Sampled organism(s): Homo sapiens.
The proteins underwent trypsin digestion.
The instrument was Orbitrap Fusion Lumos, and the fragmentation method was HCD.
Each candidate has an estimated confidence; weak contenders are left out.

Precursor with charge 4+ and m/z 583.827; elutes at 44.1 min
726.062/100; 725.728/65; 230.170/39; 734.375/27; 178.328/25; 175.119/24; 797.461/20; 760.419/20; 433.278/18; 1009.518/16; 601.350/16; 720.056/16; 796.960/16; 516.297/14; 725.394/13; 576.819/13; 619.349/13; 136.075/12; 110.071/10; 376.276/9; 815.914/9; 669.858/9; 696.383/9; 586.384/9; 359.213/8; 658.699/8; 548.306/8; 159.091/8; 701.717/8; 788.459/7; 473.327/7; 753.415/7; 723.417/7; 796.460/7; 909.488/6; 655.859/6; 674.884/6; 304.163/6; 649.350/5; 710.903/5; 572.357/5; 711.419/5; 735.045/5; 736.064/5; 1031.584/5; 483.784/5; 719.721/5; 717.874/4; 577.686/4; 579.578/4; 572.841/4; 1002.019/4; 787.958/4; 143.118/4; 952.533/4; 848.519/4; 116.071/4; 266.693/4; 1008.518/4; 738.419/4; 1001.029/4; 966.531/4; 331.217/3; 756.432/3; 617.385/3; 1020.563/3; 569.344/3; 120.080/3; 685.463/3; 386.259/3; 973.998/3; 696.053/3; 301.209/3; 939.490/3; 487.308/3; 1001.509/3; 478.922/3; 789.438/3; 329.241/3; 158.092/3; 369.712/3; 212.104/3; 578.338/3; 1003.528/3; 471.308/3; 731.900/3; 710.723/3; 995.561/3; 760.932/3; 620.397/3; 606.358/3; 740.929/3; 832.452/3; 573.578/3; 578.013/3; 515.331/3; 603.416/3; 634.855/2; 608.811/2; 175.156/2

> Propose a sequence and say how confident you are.
[+229.1629]-EYSK[+229.1629]EGWEYVK[+229.1629]AR (firm)

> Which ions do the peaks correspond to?
whole tag = 230.170, b8++ = 734.375, y1 = 175.119, y5++ = 433.278, b12+++ = 720.056, b6++ = 576.819, y8++ = 619.349, imm(Y) = 136.075, b9++ = 815.914, b7++ = 669.858, b11+++ = 696.383, y3-NH3 = 586.384, b1 = 359.213, y12+++ = 658.699, b5++ = 548.306, imm(W) = 159.091, b4++ = 483.784, p-NH3++++ = 579.578, y5-NH3 = 848.519, a1 = 331.217, y4-NH3 = 685.463, y1-NH3 = 158.092, internal YVK[+229.1629] = 620.397, y3 = 603.416